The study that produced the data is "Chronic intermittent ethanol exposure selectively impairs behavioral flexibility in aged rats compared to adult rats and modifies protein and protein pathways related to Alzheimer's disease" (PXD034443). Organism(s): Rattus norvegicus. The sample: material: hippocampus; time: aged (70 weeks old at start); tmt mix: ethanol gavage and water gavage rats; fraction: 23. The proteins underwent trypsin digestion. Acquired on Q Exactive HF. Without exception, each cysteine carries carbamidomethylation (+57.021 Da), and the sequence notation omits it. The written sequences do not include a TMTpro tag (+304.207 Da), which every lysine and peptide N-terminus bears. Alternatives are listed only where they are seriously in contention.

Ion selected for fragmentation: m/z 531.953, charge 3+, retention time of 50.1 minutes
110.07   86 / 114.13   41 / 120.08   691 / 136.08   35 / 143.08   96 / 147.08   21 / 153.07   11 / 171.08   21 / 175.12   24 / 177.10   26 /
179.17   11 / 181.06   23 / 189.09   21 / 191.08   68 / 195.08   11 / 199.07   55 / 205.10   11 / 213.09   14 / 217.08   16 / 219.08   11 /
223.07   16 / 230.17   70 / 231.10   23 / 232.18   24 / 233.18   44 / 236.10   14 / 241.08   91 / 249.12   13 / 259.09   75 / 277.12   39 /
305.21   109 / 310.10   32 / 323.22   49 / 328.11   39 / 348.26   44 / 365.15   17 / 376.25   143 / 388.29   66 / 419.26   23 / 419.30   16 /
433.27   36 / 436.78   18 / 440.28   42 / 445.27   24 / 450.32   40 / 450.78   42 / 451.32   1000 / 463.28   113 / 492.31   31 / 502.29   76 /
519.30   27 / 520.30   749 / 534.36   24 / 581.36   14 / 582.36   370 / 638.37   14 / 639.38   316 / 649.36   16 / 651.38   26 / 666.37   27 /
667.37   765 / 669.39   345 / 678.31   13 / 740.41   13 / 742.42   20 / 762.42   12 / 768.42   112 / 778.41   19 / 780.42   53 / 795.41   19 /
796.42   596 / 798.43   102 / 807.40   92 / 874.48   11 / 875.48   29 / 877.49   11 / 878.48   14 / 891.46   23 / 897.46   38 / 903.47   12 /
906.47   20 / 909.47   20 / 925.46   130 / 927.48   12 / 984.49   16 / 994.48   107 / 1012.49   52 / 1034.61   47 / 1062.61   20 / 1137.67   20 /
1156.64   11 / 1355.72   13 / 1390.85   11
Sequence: ASGFEESMK, confident
Molecular formula: C57[13C]14H114N12[15N]4O22S
Matched intensity: 81%
Bond coverage: 8 of 8
Source protein: Pre-mRNA-processing-splicing factor 8 (Prpf8, G3V6H2)
Species: Rattus norvegicus
What each peak is: 451.32 y1 +K, 582.36 y2 +M, 669.39 y3 +S, 798.43 y4 +E, 927.48 y5 +E, 376.25 b1 +A, 463.28 b2 +S, 520.30 b3 +G, 667.37 b4 +F, 796.42 b5 +E, 925.46 b6 +E, 1012.49 b7 +S, 651.38 y3-H2O, 780.42 y4-H2O, 909.47 y5-H2O, 445.27 b2-H2O, 502.29 b3-H2O, 649.36 b4-H2O, 778.41 b5-H2O, 994.48 b7-H2O, 348.26 a1, 492.31 a3, 639.38 a4, 768.42 a5, 897.46 a6, 984.49 a7, 177.10 internal GF-CO, 189.09 internal ES-CO, 191.08 internal SM-CO, 199.07 internal ES-H2O, 205.10 internal GF, 217.08 internal ES, 219.08 internal SM, 231.10 internal EE-CO, 241.08 internal EE-H2O, 249.12 internal FE-CO, 259.09 internal EE, 277.12 internal FE, 120.08 immonium F, 305.21 whole tag